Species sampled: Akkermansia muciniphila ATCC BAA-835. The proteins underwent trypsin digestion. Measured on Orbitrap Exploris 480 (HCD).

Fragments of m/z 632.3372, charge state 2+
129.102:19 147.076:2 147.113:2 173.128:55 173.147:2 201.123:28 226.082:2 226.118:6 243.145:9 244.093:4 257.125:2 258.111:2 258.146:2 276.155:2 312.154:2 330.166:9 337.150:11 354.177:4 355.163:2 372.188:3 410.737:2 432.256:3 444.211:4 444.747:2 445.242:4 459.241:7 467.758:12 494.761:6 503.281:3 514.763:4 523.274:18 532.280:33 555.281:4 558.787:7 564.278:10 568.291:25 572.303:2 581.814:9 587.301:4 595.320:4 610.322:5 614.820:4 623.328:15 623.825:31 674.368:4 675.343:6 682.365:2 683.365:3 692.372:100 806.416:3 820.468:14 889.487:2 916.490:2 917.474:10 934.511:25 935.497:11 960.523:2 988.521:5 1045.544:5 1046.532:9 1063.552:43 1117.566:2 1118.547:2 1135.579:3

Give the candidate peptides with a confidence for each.
  TVENKPYREK - 0.99

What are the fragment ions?
147.113,y1+
276.155,y2+
432.256,y3+
595.320,y4+
692.372,y5+
820.468,y6+
410.737,y6++
934.511,y7+
467.758,y7++
1063.552,y8+
532.280,y8++
581.814,y9++
201.123,b2+
330.166,b3+
444.211,b4+
572.303,b5+
988.521,b8+
494.761,b8++
1117.566,b9+
129.102,y1-H2O+
258.146,y2-H2O+
674.368,y5-H2O+
675.343,y5-NH3+
459.241,y7-NH3++
1045.544,y8-H2O+
1046.532,y8-NH3+
523.274,y8-H2O++
312.154,b3-H2O+
555.281,b5-NH3+
173.128,a2+
960.523,a8+
623.328,parent-H2O++
623.825,parent-NH3++
226.082,internal EN-H2O
243.145,internal NK
244.093,internal EN
354.177,internal ENK-H2O
372.188,internal ENK

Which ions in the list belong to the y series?
y1, y2, y3, y4, y5, y6, y7, y8 and y9.